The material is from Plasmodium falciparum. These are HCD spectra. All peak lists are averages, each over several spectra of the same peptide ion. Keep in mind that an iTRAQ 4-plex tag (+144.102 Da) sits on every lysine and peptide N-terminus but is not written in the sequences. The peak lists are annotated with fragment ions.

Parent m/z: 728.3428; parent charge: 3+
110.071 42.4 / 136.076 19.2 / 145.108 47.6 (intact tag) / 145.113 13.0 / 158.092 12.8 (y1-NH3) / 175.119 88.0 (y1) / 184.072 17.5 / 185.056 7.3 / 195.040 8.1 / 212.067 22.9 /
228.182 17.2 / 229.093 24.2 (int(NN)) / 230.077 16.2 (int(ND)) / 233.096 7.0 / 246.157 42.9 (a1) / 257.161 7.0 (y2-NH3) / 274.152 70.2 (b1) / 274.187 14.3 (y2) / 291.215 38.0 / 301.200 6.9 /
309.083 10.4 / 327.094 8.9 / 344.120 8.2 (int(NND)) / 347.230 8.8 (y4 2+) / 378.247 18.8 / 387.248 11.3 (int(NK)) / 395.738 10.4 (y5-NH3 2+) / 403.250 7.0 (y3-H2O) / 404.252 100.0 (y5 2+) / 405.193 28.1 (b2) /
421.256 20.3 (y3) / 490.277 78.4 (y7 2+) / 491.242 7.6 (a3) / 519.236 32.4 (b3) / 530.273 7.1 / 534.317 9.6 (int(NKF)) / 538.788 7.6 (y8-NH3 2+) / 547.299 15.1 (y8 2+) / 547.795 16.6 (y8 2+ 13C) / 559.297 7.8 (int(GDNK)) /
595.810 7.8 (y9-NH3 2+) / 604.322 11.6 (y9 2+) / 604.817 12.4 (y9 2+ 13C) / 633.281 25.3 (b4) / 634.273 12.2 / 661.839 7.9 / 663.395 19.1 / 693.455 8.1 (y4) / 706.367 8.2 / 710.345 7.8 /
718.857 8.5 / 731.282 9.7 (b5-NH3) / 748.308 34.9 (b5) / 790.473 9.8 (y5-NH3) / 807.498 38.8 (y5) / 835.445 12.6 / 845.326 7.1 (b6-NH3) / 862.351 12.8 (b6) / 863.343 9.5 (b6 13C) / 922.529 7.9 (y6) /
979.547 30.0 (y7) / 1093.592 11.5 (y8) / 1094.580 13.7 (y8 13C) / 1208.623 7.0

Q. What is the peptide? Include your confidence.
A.
* EMNNDNNNNGDNKFVR	0.99

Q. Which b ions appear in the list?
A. b1, b2, b3, b4, b5 and b6.

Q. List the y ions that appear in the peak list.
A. y1, y2, y3, y4, y5, y6, y7, y8 and y9.